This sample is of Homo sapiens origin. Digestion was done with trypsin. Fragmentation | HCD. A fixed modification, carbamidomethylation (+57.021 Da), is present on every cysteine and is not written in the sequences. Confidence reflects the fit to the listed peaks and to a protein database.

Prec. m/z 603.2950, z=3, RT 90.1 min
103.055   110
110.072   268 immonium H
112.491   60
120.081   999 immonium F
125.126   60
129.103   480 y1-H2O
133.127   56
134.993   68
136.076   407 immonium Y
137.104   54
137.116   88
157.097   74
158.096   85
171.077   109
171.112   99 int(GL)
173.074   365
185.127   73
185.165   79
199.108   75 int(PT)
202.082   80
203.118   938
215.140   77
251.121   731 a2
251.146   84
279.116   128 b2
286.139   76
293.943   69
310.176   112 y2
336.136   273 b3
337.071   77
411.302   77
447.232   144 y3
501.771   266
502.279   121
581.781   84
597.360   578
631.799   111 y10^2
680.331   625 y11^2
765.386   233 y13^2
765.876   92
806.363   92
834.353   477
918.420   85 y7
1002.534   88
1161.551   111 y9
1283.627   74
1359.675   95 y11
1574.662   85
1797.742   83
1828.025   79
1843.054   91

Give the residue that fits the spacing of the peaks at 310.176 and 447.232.
The gap amounts to 137.056; the matching residue is histidine (H) at residue mass 137.059.

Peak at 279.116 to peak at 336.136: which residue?
gap=57.020; residue=glycine (G); residue mass=57.021

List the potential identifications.
FMGLPTKDDNLEHYK (confidence 0.99)

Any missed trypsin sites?
Count: 1. Location: after K7.

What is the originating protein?
Prolyl endopeptidase FAP (FAP, Q12884), residues 664 to 678.